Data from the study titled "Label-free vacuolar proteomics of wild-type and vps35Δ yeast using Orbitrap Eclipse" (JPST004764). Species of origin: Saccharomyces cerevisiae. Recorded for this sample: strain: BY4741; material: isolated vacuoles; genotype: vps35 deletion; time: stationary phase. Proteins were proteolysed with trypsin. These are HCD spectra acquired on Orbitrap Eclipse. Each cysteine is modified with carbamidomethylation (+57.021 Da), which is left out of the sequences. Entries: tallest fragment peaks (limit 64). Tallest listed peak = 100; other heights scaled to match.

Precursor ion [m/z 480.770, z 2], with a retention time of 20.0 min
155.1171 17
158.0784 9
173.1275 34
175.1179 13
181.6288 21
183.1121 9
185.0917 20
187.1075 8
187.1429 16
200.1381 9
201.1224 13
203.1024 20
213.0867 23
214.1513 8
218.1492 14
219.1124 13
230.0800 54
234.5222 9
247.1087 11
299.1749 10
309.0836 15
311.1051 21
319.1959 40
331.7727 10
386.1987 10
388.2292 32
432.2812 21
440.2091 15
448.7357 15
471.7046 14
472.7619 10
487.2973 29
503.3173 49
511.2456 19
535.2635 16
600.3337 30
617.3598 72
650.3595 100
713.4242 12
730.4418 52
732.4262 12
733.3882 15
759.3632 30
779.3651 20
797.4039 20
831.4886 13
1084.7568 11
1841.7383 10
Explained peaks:
218.15: y2
319.20: y3
432.28: y4
503.32: y5
617.36: y6
730.44: y7
831.49: y8
200.14: y2-H2O
201.12: y2-NH3
600.33: y6-NH3
713.42: y7-NH3
213.09: b2-H2O
440.21: b4-H2O
511.25: b5-H2O
797.40: b8-NH3
203.10: a2
Match: ETLNALTAK - 0.99
Chemical formula: C41H73N11O15
Monoisotopic mass: 959.5288 Da
Matched intensity: 40%
From protein: Transcription factor AZF1 (AZF1, P41696)
Protein positions: 704-712
Observed mass: 959.525 Da